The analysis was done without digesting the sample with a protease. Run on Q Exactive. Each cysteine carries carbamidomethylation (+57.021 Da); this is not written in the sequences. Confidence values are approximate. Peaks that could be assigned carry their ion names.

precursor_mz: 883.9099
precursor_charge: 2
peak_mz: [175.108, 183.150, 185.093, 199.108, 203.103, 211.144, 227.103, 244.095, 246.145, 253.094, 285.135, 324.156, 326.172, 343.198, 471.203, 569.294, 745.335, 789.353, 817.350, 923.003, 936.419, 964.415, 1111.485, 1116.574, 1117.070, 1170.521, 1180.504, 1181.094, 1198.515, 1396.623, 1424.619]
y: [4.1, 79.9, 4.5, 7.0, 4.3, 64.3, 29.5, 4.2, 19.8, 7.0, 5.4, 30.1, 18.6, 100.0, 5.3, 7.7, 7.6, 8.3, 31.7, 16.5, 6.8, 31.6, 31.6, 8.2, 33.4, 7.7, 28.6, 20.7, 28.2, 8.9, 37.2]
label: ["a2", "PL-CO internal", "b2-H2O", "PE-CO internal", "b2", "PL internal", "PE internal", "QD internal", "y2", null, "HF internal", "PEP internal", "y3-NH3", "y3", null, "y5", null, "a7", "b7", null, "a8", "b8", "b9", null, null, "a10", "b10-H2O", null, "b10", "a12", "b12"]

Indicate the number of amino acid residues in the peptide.
The peptide has 15 residues.

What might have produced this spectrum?
TTQDAYHFFSPEPLN
Confidence: 99%

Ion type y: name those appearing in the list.
y2, y3 and y5.

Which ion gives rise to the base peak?
m/z 343.198 is due to y3, that is, the last 3 residues (PLN), charge 1+.